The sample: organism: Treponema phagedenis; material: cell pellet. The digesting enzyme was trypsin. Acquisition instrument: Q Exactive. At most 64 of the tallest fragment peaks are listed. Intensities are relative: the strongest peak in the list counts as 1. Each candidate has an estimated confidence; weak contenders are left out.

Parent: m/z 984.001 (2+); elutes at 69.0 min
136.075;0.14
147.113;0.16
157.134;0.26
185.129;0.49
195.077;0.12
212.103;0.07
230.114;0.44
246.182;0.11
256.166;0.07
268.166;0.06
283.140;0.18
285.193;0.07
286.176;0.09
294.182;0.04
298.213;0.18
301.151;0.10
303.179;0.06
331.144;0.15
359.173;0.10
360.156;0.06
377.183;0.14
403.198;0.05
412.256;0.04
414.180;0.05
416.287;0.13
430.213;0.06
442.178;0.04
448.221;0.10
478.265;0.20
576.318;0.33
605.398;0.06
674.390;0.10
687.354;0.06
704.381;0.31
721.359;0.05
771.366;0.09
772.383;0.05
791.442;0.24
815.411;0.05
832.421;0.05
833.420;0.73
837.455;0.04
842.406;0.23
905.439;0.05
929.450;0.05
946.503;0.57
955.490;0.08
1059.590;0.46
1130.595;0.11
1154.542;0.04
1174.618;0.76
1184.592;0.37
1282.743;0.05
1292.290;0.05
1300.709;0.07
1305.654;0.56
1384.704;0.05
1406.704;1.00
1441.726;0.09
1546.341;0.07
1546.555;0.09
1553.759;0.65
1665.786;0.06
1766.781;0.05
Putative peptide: IATQFTMDLIEQC[Carbamidomethyl]GLVK 99%
PTMs: carbamidomethylation on C13
Elemental formula: C86H143N21O27S2
Bonds covered: 14 of 16
Protein: DNA polymerase III subunit alpha (dnaE, A0A0B7GS92)
Precursor neutral mass: 1965.987 Da
Explained peaks:
mz,ion
147.11,y1
157.13,a2
185.13,b2
212.10,int(TQ-H2O)
230.11,int(TQ)
246.18,y2
268.17,b3-H2O
283.14,int(ATQ-H2O)
286.18,b3
301.15,int(ATQ)
331.14,int(C[Carbamidomethyl]GL)
359.17,int(TQF-H2O)
377.18,int(TQF)
416.29,y4
430.21,int(C[Carbamidomethyl]GLV)
448.22,int(ATQF)
576.32,y5
687.35,y6-NH3
704.38,y6
815.41,y7-H2O
832.42,y14-H2O(2+)
833.42,y7
946.50,y8
1059.59,y9
1174.62,y10
1305.65,y11
1406.70,y12
1553.76,y13